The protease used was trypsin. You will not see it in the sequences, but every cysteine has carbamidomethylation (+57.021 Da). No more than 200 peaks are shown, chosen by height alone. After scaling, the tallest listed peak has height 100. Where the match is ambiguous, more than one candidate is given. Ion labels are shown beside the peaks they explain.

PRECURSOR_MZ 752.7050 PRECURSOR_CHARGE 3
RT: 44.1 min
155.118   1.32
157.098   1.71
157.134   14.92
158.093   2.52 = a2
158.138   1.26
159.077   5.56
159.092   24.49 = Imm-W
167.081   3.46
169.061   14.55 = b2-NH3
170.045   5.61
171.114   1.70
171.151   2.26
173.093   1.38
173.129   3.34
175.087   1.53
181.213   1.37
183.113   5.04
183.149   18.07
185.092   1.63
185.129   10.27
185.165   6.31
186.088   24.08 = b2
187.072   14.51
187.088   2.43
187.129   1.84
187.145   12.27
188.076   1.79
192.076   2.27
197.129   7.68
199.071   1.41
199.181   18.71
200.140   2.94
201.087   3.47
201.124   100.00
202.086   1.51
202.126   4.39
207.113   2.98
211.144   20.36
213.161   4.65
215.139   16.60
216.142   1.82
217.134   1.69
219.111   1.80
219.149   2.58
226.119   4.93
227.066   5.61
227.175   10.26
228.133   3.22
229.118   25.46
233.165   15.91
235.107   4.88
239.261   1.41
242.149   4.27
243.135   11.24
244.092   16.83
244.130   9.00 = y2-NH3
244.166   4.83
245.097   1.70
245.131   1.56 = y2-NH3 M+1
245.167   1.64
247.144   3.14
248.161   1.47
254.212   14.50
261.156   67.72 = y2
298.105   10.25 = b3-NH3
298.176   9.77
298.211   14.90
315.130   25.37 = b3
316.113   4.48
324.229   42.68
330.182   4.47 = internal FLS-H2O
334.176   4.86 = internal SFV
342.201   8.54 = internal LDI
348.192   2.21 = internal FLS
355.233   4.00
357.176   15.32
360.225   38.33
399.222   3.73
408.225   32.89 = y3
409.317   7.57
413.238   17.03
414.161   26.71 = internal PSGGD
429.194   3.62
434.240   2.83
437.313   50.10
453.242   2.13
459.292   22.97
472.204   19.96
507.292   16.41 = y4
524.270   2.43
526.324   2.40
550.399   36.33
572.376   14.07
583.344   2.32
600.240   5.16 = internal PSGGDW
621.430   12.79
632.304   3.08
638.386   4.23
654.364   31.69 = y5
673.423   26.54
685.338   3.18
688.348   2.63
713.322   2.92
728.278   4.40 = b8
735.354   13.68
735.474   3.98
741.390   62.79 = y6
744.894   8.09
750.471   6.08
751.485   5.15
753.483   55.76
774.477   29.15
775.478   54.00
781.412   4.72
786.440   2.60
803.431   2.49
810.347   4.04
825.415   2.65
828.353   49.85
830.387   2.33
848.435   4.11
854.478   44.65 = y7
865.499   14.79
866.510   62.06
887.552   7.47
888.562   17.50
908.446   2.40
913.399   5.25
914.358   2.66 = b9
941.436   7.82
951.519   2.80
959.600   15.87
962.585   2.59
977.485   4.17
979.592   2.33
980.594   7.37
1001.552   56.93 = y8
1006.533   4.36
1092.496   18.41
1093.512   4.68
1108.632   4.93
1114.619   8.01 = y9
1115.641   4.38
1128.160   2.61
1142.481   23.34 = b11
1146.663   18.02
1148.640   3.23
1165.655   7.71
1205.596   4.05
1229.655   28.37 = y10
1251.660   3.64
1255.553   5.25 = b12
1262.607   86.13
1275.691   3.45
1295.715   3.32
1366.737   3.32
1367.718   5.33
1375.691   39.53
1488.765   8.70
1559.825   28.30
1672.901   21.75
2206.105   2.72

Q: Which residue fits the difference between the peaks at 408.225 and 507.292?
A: The gap amounts to 99.067; the matching residue is valine (V) at residue mass 99.068.

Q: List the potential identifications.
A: NAEPSGGDWLDIFLSFVFNK, 99%
Apparently also in the isolation window: DLQDIIAILGLDELSEEDKK/3 at m/z 753.07, with b2 = 229.118, b3 = 357.176, b4 = 472.204, y6 = 735.354, y7 = 848.435, y8 = 977.485, y10 = 1205.596, y11 = 1262.607, y12 = 1375.691, y14 = 1559.825, y15 = 1672.901